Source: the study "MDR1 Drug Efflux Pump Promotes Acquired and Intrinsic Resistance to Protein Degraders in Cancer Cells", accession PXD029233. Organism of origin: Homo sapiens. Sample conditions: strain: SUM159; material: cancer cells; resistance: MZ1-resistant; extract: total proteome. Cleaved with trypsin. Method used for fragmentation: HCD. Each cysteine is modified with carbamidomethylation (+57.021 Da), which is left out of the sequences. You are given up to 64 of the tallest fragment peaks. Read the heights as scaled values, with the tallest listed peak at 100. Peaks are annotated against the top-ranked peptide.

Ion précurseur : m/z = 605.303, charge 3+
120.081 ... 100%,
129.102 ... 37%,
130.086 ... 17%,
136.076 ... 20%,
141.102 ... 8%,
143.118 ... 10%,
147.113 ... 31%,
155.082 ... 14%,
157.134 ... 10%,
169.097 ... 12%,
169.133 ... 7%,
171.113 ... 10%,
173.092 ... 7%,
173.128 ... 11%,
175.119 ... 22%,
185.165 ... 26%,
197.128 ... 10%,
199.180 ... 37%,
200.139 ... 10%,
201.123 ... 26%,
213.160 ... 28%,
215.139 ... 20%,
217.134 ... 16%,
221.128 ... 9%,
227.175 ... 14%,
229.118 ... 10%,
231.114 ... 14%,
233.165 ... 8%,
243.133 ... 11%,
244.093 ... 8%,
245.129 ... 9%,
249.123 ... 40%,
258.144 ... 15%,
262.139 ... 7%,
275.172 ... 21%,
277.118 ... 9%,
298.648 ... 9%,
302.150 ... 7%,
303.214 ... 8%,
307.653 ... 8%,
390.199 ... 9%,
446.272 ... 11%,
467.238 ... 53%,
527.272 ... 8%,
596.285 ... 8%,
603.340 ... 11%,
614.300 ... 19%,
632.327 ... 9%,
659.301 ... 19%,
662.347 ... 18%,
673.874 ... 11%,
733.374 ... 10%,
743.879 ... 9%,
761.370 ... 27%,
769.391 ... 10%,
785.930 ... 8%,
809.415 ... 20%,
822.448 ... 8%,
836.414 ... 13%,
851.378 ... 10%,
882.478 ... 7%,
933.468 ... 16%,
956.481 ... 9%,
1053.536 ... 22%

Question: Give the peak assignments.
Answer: 175.12 (y1), 446.27 (y4), 662.35 (y6), 809.42 (y7), 956.48 (y8), 1053.54 (y9), 527.27 (y9++), 614.30 (b5), 307.65 (b5++), 761.37 (b6), 596.29 (b5-H2O), 298.65 (b5-H2O++), 733.37 (a6), 120.08 (immonium F)

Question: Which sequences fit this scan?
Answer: RQNNTFPFFSEGITR
Estimated probability: 99%
Lower-ranked matches: none

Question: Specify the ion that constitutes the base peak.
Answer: The peak at m/z 120.081 is immonium F: the immonium ion of phenylalanine.

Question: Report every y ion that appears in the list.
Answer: y1, y4, y6, y7, y8 and y9.